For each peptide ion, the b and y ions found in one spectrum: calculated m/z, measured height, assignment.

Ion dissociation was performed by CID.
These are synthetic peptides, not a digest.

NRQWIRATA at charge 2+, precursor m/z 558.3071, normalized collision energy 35
191.103 5.5 (y(2)), 262.140 2.3 (y(3)), 266.166 1.0 (y(5)^2)
271.151 20.0 (b(2)), 293.148 2.5 (b(4)^2), 349.690 4.1 (b(5)^2)
359.206 1.3 (y(6)^2), 399.210 13.4 (b(3)), 418.241 28.1 (y(4))
423.235 2.5 (y(7)^2), 427.741 57.6 (b(6)^2), 463.259 11.7 (b(7)^2)
501.286 16.2 (y(8)^2), 513.783 100.0 (b(8)^2), 531.325 37.5 (y(5))
585.289 20.5 (b(4)), 698.373 32.7 (b(5)), 717.404 31.2 (y(6))
845.463 51.8 (y(7)), 854.474 3.1 (b(6)), 925.511 1.0 (b(7))
1001.564 0.2 (y(8)), 1026.559 0.5 (b(8))

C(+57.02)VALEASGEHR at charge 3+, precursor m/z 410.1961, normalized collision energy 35
175.119 3.0 (y(1)), 221.114 0.5 (y(3)^2), 249.625 5.2 (y(4)^2)
260.106 16.6 (b(2)), 293.141 15.5 (y(5)^2), 312.178 5.7 (y(2))
328.659 19.1 (y(6)^2), 331.143 7.0 (b(3)), 393.180 12.9 (y(7)^2)
441.220 4.6 (y(3)), 444.228 3.0 (b(4)), 449.723 15.7 (y(8)^2)
485.241 100.0 (y(9)^2), 498.242 15.3 (y(4)), 527.735 1.2 (b(10)^2)
534.775 8.2 (y(10)^2), 573.270 7.0 (b(5)), 585.274 13.0 (y(5))
644.307 3.9 (b(6)), 656.311 8.0 (y(6)), 731.339 0.3 (b(7))
785.354 4.8 (y(7)), 788.361 0.2 (b(8)), 898.438 0.1 (y(8))
917.403 0.3 (b(9))

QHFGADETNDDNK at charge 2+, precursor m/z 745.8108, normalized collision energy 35
261.156 48.3 (y(2)), 266.125 17.1 (b(2)), 328.643 2.4 (b(6)^2)
376.183 34.5 (y(3)), 393.164 0.9 (b(7)^2), 413.193 22.6 (b(3))
418.175 1.6 (y(7)^2), 475.689 2.9 (y(8)^2), 491.210 10.0 (y(4))
500.710 1.2 (b(9)^2), 511.207 2.1 (y(9)^2), 541.252 5.2 (b(5))
605.253 25.0 (y(5)), 613.252 12.9 (y(11)^2), 615.737 11.9 (b(11)^2)
656.279 18.6 (b(6)), 681.781 35.0 (y(12)^2), 706.300 40.2 (y(6))
835.343 54.9 (y(7)), 886.369 9.0 (b(8)), 950.370 37.0 (y(8))
1000.412 3.1 (b(9)), 1021.407 11.8 (y(9)), 1078.428 71.0 (y(10))
1115.439 9.8 (b(10)), 1225.497 100.0 (y(11)), 1230.466 21.8 (b(11))

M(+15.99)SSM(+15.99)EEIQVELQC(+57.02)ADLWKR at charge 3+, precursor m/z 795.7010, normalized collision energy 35
235.075 2.9 (b(2)), 245.150 0.2 (y(3)^2), 301.692 1.0 (y(4)^2)
303.214 1.7 (y(2)), 322.107 1.7 (b(3)), 359.206 1.4 (y(5)^2)
394.724 0.7 (y(6)^2), 469.142 3.1 (b(4)), 474.740 5.1 (y(7)^2)
489.293 5.9 (y(3)), 538.769 4.8 (y(8)^2), 595.311 8.2 (y(9)^2)
598.185 3.6 (b(5)), 602.377 11.6 (y(4)), 659.832 10.6 (y(10)^2)
709.366 22.4 (y(11)^2), 717.404 15.4 (y(5)), 727.227 4.1 (b(6))
773.396 46.1 (y(12)^2), 788.441 4.5 (y(6)), 829.938 46.1 (y(13)^2)
840.311 4.0 (b(7)), 894.459 50.3 (y(14)^2), 948.472 7.1 (y(7))
968.370 4.4 (b(8)), 1067.438 24.5 (b(9)), 1076.531 100.0 (y(8))
1105.992 1.9 (b(18)^2), 1189.615 3.2 (y(9)), 1196.481 3.0 (b(10))
1309.565 1.2 (b(11)), 1318.657 2.3 (y(10)), 1417.726 1.3 (y(11))
1437.624 1.0 (b(12)), 1545.784 0.4 (y(12)), 1597.654 0.2 (b(13))
1787.911 0.1 (y(14))

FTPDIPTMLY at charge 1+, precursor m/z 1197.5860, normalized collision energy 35
346.176 0.2 (b(3)), 426.206 1.3 (y(3)), 461.203 0.8 (b(4))
527.253 0.2 (y(4)), 574.287 4.6 (b(5)), 624.306 100.0 (y(5))
671.340 1.4 (b(6)), 737.390 7.0 (y(6)), 772.388 6.2 (b(7))
852.417 0.2 (y(7)), 903.428 28.5 (b(8)), 949.470 72.4 (y(8))
1016.512 43.2 (b(9)), 1050.518 1.1 (y(9))

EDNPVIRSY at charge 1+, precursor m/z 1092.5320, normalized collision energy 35
359.120 0.1 (b(3)), 425.214 0.5 (y(3)), 456.173 0.2 (b(4))
538.298 1.6 (y(4)), 555.241 0.7 (b(5)), 637.367 0.4 (y(5))
668.325 1.0 (b(6)), 734.420 5.8 (y(6)), 824.426 4.1 (b(7))
848.462 100.0 (y(7)), 911.458 4.3 (b(8)), 963.489 6.1 (y(8))

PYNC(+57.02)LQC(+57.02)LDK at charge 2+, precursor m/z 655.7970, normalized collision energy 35
261.123 13.2 (b(2)), 262.140 10.7 (y(2)), 332.160 0.1 (y(5)^2)
375.166 21.2 (b(3)), 375.224 21.2 (y(3)), 468.717 1.0 (y(7)^2)
525.739 3.7 (y(8)^2), 535.197 41.1 (b(4)), 535.254 41.1 (y(4))
607.271 10.6 (y(9)^2), 648.281 7.2 (b(5)), 663.313 9.1 (y(5))
776.340 36.4 (b(6)), 776.397 36.4 (y(6)), 936.370 38.0 (b(7))
936.428 38.0 (y(7)), 1049.454 6.1 (b(8)), 1050.471 100.0 (y(8))
1164.481 23.2 (b(9)), 1213.534 14.6 (y(9))

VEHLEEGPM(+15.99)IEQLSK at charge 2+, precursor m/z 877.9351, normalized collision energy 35
347.229 4.3 (y(3)), 366.177 17.7 (b(3)), 432.728 0.2 (y(7)^2)
475.287 7.1 (y(4)), 479.261 16.1 (b(4)), 481.255 0.3 (y(8)^2)
574.287 0.5 (y(10)^2), 576.274 0.2 (b(10)^2), 604.330 11.4 (y(5))
608.304 23.0 (b(5)), 640.795 2.1 (b(11)^2), 695.350 1.6 (y(12)^2)
704.824 4.1 (b(12)^2), 717.414 4.9 (y(6)), 737.346 47.4 (b(6))
761.366 2.3 (b(13)^2), 763.880 100.0 (y(13)^2), 794.368 26.0 (b(7))
804.882 3.6 (b(14)^2), 828.401 5.7 (y(14)^2), 864.450 1.4 (y(7))
891.421 0.6 (b(8)), 961.502 28.5 (y(8)), 1018.524 64.8 (y(9))
1038.456 4.6 (b(9)), 1147.566 38.7 (y(10)), 1151.540 12.2 (b(10))
1276.609 45.5 (y(11)), 1280.583 12.3 (b(11)), 1389.693 21.6 (y(12))
1408.641 7.6 (b(12)), 1521.725 10.1 (b(13)), 1526.752 1.9 (y(13))
1608.757 2.2 (b(14))

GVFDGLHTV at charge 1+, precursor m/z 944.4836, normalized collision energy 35
304.166 0.1 (b(3)), 356.193 28.3 (y(3)), 419.193 0.1 (b(4))
469.277 0.2 (y(4)), 476.214 1.1 (b(5)), 526.298 0.4 (y(5))
589.298 19.1 (b(6)), 641.325 0.2 (y(6)), 726.357 90.3 (b(7))
788.394 0.1 (y(7)), 827.405 100.0 (b(8)), 887.462 0.2 (y(8))

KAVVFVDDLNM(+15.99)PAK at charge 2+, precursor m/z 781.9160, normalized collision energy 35
299.208 10.9 (b(3)), 315.203 19.1 (y(3)), 380.224 8.1 (b(7)^2)
398.276 34.1 (b(4)), 437.737 0.1 (b(8)^2), 460.213 0.8 (y(8)^2)
462.238 6.7 (y(4)), 494.279 1.4 (b(9)^2), 545.345 30.5 (b(5))
551.301 1.4 (b(10)^2), 576.281 12.6 (y(5)), 583.282 3.0 (y(10)^2)
624.818 4.6 (b(11)^2), 632.816 3.3 (y(11)^2), 644.413 44.1 (b(6))
673.345 1.7 (b(12)^2), 682.350 3.4 (y(12)^2), 689.365 35.2 (y(6))
708.863 3.5 (b(13)^2), 759.440 48.3 (b(7)), 804.392 30.4 (y(7))
874.467 36.3 (b(8)), 919.419 63.9 (y(8)), 987.551 12.0 (b(9))
1018.487 61.7 (y(9)), 1101.594 34.8 (b(10)), 1165.556 100.0 (y(10))
1248.629 31.9 (b(11)), 1264.624 44.8 (y(11)), 1345.682 1.1 (b(12))
1363.693 17.6 (y(12)), 1416.719 6.2 (b(13)), 1434.730 19.4 (y(13))

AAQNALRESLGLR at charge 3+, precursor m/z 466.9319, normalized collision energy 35
143.081 5.3 (b(2)), 173.116 1.3 (y(3)^2), 175.119 3.3 (y(1))
229.658 1.0 (y(4)^2), 271.140 4.9 (b(3)), 273.174 1.1 (y(5)^2)
288.203 3.7 (y(2)), 337.695 0.4 (y(6)^2), 345.224 66.6 (y(3))
363.206 10.0 (b(7)^2), 385.183 3.1 (b(4)), 415.746 16.4 (y(7)^2)
427.728 12.9 (b(8)^2), 456.220 14.1 (b(5)), 458.309 30.1 (y(4))
471.244 1.5 (b(9)^2), 472.288 7.8 (y(8)^2), 507.806 13.7 (y(9)^2)
527.786 29.2 (b(10)^2), 545.341 7.6 (y(5)), 556.296 7.4 (b(11)^2)
564.828 56.3 (y(10)^2), 569.304 6.1 (b(6)), 612.838 2.1 (b(12)^2)
628.857 100.0 (y(11)^2), 664.376 8.0 (y(12)^2), 674.383 10.6 (y(6))
725.405 1.4 (b(7)), 830.484 0.1 (y(7)), 854.448 1.5 (b(8))
941.480 2.4 (b(9)), 943.568 0.4 (y(8))

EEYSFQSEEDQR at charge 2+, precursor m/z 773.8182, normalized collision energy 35
259.092 6.3 (b(2)), 303.178 21.2 (y(2)), 382.164 1.0 (y(6)^2)
418.204 18.2 (y(3)), 422.156 7.2 (b(3)), 446.194 3.5 (y(7)^2)
509.188 2.3 (b(4)), 519.728 7.0 (y(8)^2), 547.247 45.7 (y(4))
563.244 12.8 (y(9)^2), 644.776 41.1 (y(10)^2), 656.256 8.0 (b(5))
676.290 31.9 (y(5)), 709.297 9.7 (y(11)^2), 763.322 100.0 (y(6))
784.315 4.5 (b(6)), 871.347 6.9 (b(7)), 891.380 69.3 (y(7))
1000.389 9.1 (b(8)), 1038.449 37.6 (y(8)), 1125.481 41.6 (y(9))
1129.432 8.9 (b(9)), 1244.459 12.3 (b(10)), 1288.544 14.0 (y(10))
1372.518 6.5 (b(11))

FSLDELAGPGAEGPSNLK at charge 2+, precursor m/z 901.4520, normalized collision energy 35
260.197 0.9 (y(2)), 348.192 0.5 (b(3)), 374.240 1.2 (y(3))
436.727 1.2 (y(9)^2), 461.272 1.8 (y(4)), 463.219 3.9 (b(4))
485.254 1.5 (y(10)^2), 549.283 0.7 (y(12)^2), 558.325 10.8 (y(5))
592.261 2.8 (b(5)), 605.825 0.8 (y(13)^2), 615.346 21.3 (y(6))
670.346 4.4 (y(14)^2), 705.345 6.8 (b(6)), 727.860 3.8 (y(15)^2)
744.389 14.4 (y(7)), 776.383 21.6 (b(7)), 784.402 8.1 (y(16)^2)
815.426 18.5 (y(8)), 833.404 24.7 (b(8)), 930.457 8.7 (b(9))
969.500 67.6 (y(10)), 987.478 3.6 (b(10)), 1026.521 100.0 (y(11))
1058.515 10.7 (b(11)), 1097.559 56.0 (y(12)), 1187.558 14.8 (b(12))
1210.643 15.3 (y(13)), 1244.579 7.6 (b(13)), 1339.685 5.8 (y(14))
1341.632 0.6 (b(14)), 1428.664 0.9 (b(15)), 1454.712 4.5 (y(15))
1542.707 4.2 (b(16)), 1567.796 0.2 (y(16)), 1654.828 0.7 (y(17))
1655.791 5.5 (b(17))

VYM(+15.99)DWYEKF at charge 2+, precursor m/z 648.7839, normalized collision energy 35
263.139 22.0 (b(2)), 294.181 35.7 (y(2)), 410.174 16.3 (b(3))
423.224 19.1 (y(3)), 444.200 0.2 (y(6)^2), 517.718 17.1 (y(7)^2)
525.201 17.8 (b(4)), 566.244 12.6 (b(8)^2), 586.287 39.1 (y(4))
599.250 40.9 (y(8)^2), 711.281 37.9 (b(5)), 772.366 21.8 (y(5))
874.344 31.1 (b(6)), 887.393 66.1 (y(6)), 1003.387 95.8 (b(7))
1034.429 100.0 (y(7)), 1131.482 24.9 (b(8)), 1197.492 10.0 (y(8))